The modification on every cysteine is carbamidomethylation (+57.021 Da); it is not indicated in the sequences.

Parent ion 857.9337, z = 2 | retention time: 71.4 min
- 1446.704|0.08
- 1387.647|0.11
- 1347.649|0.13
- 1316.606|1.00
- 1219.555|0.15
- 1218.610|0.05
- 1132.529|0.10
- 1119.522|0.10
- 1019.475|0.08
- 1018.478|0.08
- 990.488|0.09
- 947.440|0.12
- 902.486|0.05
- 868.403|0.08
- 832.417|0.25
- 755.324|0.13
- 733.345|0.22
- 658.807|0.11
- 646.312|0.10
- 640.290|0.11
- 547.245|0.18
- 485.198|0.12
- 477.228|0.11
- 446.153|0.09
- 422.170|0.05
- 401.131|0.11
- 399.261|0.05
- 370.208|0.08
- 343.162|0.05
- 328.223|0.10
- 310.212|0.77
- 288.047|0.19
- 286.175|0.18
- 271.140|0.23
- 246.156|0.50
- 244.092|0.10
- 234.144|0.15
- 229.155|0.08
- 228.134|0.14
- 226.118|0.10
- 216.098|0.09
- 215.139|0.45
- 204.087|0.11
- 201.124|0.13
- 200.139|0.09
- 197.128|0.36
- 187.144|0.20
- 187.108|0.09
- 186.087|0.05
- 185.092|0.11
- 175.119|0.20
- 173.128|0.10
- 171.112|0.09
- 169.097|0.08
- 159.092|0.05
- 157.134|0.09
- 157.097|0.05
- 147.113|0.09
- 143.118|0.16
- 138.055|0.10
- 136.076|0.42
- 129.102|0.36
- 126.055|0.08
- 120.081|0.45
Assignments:
| m/z | ion |
|---|---|
| 175.119 | y1+ |
| 246.156 | y2+ |
| 547.245 | y5+ |
| 646.312 | y6+ |
| 733.345 | y7+ |
| 832.417 | y8+ |
| 947.440 | y9+ |
| 1018.478 | y10+ |
| 1132.529 | y11+ |
| 1219.555 | y12+ |
| 1316.606 | y13+ |
| 658.807 | y13++ |
| 1387.647 | y14+ |
| 215.139 | b2+ |
| 328.223 | b3+ |
| 399.261 | b4+ |
| 197.128 | b2-H2O+ |
| 310.212 | b3-H2O+ |
| 187.144 | a2+ |
| 129.102 | int(VG-CO) |
| 157.097 | int(VG) |
| 169.097 | int(AP) |
| 185.092 | int(PS) |
| 186.087 | int(NA) |
| 187.108 | int(VS) |
| 286.175 | int(TLA) |
| 485.198 | int(PSNAD) |
| 1019.475 | y10+ 13C |
Possible identities:
1. ITLAPSNADVSVGEDAR - secure
Modifications: none
Formula: C71H119N21O28
Monoisotopic mass: 1713.8533 Da
Intensity explained: 59%
Cleavages seen: 13 of 16
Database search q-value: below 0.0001
Source protein: Contactin-1a (cntn1a, Q8AXZ4)
Residues: 517-533
Neutral mass: 1713.853 Da
Stretches of unproven order: I1-T2, G13-D15

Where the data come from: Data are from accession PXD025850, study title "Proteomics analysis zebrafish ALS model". The sample is from Danio rerio. Larvae lysed, TCA/acetone precipitation, urea, DTT reduction, iodoacetamide alkylation, trypsin digestion, C18 ZipTip cleanup; Easy-nLC II nanoLC on C18 column coupled to Q Exactive, data-dependent top17, 140 min gradient. The sample: material: whole larvae; time: 6 days post fertilization. Proteins were digested with trypsin. Run on Q Exactive.